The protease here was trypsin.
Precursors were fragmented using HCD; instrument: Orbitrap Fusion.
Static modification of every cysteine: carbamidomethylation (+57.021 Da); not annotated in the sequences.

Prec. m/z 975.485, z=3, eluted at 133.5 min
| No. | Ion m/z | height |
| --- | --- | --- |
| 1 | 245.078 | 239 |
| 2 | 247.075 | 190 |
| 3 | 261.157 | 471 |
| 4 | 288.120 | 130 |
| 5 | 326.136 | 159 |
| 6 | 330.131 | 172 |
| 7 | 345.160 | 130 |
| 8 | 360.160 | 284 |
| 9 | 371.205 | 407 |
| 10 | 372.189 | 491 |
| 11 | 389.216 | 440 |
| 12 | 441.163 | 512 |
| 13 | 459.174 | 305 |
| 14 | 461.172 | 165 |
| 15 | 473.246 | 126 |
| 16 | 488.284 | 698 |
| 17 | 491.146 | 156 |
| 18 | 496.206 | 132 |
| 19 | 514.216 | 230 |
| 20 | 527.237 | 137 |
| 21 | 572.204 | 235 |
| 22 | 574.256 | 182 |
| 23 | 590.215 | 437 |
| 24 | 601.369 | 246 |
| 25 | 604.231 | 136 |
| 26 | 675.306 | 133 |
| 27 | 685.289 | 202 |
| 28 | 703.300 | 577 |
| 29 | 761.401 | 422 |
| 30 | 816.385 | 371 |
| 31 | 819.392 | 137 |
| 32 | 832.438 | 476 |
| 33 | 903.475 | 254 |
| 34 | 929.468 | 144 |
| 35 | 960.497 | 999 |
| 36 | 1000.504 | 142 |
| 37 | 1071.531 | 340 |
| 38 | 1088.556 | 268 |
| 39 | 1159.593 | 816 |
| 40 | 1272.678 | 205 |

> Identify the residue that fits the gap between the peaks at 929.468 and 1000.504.
The match is alanine (A): gap 71.036, residue mass 71.037.

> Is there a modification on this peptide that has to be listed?
Negative.

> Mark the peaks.
* 245.078 = b2
* 247.075 = internal DM
* 261.157 = y2
* 288.120 = internal TAD
* 326.136 = b3-H2O
* 330.131 = internal DVD
* 345.160 = internal ACI
* 360.160 = internal DMI
* 371.205 = y3-H2O
* 372.189 = y3-NH3
* 389.216 = y3
* 441.163 = b4-H2O
* 459.174 = b4
* 461.172 = internal DVDM
* 473.246 = internal DMII
* 488.284 = y4
* 572.204 = b5-H2O
* 590.215 = b5
* 601.369 = y5
* 675.306 = a6
* 685.289 = b6-H2O
* 703.300 = b6
* 761.401 = y6
* 816.385 = b7
* 832.438 = y7
* 903.475 = y8
* 929.468 = b8
* 960.497 = y9
* 1000.504 = b9
* 1071.531 = y10-NH3
* 1088.556 = y10
* 1159.593 = y11
* 1272.678 = y12

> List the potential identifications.
EDVDMIILATTTADYIAQGAACIVQNK (prob. 0.99)

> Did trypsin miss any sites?
No, none.